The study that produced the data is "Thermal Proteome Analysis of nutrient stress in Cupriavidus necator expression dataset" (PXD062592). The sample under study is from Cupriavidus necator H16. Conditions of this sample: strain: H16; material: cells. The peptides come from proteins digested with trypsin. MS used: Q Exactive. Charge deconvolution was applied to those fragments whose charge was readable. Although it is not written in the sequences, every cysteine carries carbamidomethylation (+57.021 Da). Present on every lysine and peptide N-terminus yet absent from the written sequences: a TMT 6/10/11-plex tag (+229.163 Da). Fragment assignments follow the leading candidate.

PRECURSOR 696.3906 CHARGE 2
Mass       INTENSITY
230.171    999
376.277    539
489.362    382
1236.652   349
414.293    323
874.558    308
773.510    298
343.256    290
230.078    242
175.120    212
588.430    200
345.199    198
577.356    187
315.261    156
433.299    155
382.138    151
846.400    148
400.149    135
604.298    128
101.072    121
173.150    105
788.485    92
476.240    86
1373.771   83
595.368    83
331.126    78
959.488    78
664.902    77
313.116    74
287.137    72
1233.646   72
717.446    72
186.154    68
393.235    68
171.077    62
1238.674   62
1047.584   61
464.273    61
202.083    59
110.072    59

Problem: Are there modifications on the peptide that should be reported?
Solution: None to report.

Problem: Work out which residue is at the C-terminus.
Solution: Lysine [K].

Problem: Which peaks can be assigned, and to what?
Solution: 376.28 -> y1 +K; 433.30 -> y2 +G; 717.45 -> y5 +GNI; 788.49 -> y6 +A; 1047.58 -> y8 +MQ; 345.20 -> b1 +D; 476.24 -> b2 +M; 604.30 -> b3 +Q; 846.40 -> b6 +AGN; 959.49 -> b7 +I; 101.07 -> Q immonium; 230.17 -> intact tag

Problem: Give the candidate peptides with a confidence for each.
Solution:
#1 DMQAGNIGK - 0.99

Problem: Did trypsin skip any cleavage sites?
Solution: None.